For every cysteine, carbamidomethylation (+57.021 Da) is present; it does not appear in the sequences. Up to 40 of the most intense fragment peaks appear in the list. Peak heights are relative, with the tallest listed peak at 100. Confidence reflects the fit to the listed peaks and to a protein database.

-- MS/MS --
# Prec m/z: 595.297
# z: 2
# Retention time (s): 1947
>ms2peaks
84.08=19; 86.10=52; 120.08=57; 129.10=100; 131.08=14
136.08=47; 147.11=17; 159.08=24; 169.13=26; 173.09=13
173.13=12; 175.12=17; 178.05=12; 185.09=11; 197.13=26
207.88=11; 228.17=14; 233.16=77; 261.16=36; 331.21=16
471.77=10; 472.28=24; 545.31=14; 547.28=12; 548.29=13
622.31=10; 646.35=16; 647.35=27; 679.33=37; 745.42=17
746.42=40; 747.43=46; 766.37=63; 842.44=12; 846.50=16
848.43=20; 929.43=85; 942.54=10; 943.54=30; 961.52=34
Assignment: FLYSGTTSTGR (firm)
Modifications: none
Protein: DNA polymerase, beta-like region (RAM_32845, A0A9R0P2A6)
Protein's organism: Amycolatopsis mediterranei
Neutral mass: 1188.579 Da
Peak assignments: y1+ 175.12, y6+ 622.31, y7+ 679.33, y8+ 766.37, y9+ 929.43, b2+ 261.16, a2+ 233.16, L/I immonium 86.10, F immonium 120.08, Y immonium 136.08
Likely also present: SASPVVVTDGVR/2 at m/z 593.83, with b2+ 159.08, y3+ 331.21, y5+ 547.28, y6+ 646.35, y7+ 745.42

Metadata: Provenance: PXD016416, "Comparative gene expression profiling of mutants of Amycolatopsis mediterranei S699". Sampled organism(s): Amycolatopsis mediterranei S699. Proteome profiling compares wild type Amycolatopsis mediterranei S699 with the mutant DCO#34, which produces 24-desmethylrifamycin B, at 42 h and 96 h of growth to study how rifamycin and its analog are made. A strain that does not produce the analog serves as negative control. The sample: material: cells. Protease: trypsin. Acquired on Q Exactive.